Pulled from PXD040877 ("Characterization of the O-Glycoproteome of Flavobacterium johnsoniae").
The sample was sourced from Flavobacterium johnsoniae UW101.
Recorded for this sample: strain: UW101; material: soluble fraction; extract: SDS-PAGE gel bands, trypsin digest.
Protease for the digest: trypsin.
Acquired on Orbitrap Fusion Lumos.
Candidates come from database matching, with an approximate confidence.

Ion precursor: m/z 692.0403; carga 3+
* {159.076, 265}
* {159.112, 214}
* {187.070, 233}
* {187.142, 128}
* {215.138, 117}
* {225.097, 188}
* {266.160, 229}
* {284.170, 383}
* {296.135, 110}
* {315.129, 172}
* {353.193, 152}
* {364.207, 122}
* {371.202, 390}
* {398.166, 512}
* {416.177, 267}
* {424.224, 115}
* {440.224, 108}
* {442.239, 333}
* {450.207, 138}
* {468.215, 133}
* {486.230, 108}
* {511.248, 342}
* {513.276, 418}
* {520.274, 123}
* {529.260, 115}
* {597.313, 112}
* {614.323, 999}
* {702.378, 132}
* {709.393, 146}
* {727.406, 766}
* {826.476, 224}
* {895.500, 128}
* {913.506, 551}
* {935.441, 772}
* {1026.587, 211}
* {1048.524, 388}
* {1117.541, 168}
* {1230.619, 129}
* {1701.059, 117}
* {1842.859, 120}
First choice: DAQTIYKDLLSVLTAASHK
Probability correct: 99%
Lower-ranked matches: none close
Mods: none; Chemical formula: C92H152N24O30; Theoretical neutral mass: 2073.1106 Da; Error: -5.6 ppm; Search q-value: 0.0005; Protein: RagB/SusD domain protein (Fjoh_0404, A5FMX2); Location: 170-188; Species: Flavobacterium johnsoniae; Observed mass: 2073.099 Da; Stretches of unproven order: D1-A2, Y6-D8, H18-K19
Labelled peaks:
* {159.076, 265} "a2"
* {159.112, 214} "unassigned"
* {187.070, 233} "b2"
* {187.142, 128} "int TI-28"
* {215.138, 117} "int TI"
* {225.097, 188} "int SH"
* {266.160, 229} "y2-18"
* {284.170, 383} "y2"
* {296.135, 110} "int ASH"
* {315.129, 172} "b3"
* {353.193, 152} "y3-18"
* {364.207, 122} "y7^2"
* {371.202, 390} "y3"
* {398.166, 512} "b4-18"
* {416.177, 267} "b4"
* {424.224, 115} "y4-18"
* {440.224, 108} "unassigned"
* {442.239, 333} "y4"
* {450.207, 138} "unassigned"
* {468.215, 133} "unassigned"
* {486.230, 108} "unassigned"
* {511.248, 342} "b5-18"
* {513.276, 418} "y5"
* {520.274, 123} "int IYKD"
* {529.260, 115} "b5"
* {597.313, 112} "unassigned"
* {614.323, 999} "y6"
* {702.378, 132} "unassigned"
* {709.393, 146} "y7-18"
* {727.406, 766} "y7"
* {826.476, 224} "y8"
* {895.500, 128} "y9-18"
* {913.506, 551} "y9"
* {935.441, 772} "b8"
* {1026.587, 211} "y10"
* {1048.524, 388} "b9"
* {1117.541, 168} "unassigned"
* {1230.619, 129} "b11-18"
* {1701.059, 117} "unassigned"
* {1842.859, 120} "unassigned"